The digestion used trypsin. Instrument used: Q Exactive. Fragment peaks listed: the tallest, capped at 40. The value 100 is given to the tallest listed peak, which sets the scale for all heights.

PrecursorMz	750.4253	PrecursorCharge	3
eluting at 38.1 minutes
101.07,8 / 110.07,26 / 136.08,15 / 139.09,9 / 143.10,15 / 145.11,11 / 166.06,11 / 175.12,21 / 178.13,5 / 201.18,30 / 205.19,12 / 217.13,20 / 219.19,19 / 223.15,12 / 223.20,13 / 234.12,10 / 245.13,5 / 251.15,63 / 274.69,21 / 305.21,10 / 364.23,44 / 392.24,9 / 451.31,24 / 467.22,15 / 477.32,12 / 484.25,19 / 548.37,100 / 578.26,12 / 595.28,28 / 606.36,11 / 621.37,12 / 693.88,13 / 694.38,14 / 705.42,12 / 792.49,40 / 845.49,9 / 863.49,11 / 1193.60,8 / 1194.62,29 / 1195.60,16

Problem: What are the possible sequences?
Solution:
1. LHIIEVGTPPTGNQPFPK(itraq8) (confidence 99%)

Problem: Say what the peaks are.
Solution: [(451.31, "y1+ +K(itraq8)"), (548.37, "y2+ +P"), (274.69, "y2++"), (792.49, "y4+ +PF"), (693.88, "y10++"), (251.15, "b2+ +LH"), (364.23, "b3+ +I"), (477.32, "b4+ +I"), (606.36, "b5+ +E"), (705.42, "b6+ +V"), (863.49, "b8+ +GT"), (845.49, "b8-H2O+"), (223.15, "a2+"), (217.13, "PF-CO internal"), (245.13, "PF internal"), (467.22, "PPTGN internal"), (595.28, "PPTGNQ internal"), (101.07, "Q immonium"), (110.07, "H immonium"), (305.21, "tag ion"), (694.38, "y10++ 13C")]

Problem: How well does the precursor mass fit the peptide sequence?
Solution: Using the theoretical m/z of 750.4247, one obtains an error of +0.8 ppm.